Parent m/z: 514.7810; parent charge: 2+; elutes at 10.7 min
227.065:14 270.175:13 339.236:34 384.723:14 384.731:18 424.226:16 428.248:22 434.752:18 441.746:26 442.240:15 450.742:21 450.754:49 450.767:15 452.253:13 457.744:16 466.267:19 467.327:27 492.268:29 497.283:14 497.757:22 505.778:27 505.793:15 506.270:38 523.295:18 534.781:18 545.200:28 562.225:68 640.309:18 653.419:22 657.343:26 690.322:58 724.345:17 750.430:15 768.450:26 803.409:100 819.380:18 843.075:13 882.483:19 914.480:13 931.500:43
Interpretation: PKLKWDNQ
Assignment confidence: firm, 99%
Elemental formula: C47H73N13O13; Theoretical neutral mass: 1027.5451 Da; Intensity explained: 57%; Bond coverage: 7 of 7; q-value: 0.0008; Protein's organism: Mus musculus; Observed mass: 1027.547 Da
Labelled peaks: 562.225 is y_4, 690.322 is y_5, 803.409 is y_6, 931.500 is y_7, 339.236 is b_3, 467.327 is b_4, 653.419 is b_5, 768.450 is b_6, 384.723 is b_6 2+, 882.483 is b_7, 441.746 is b_7 2+, 545.200 is y_4-NH3, 914.480 is y_7-NH3, 457.744 is y_7-NH3 2+, 750.430 is b_6-H2O, 505.778 is parent-H2O 2+, 506.270 is parent-NH3 2+

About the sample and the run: Derived from Mus musculus. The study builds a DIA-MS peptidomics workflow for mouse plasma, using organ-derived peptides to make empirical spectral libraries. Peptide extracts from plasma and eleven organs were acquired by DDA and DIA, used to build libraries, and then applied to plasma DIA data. Sample conditions: material: pancreas; extract: endogenous peptide extract. The peptides were not produced by a protease digestion step. Spectra were acquired on timsTOF HT.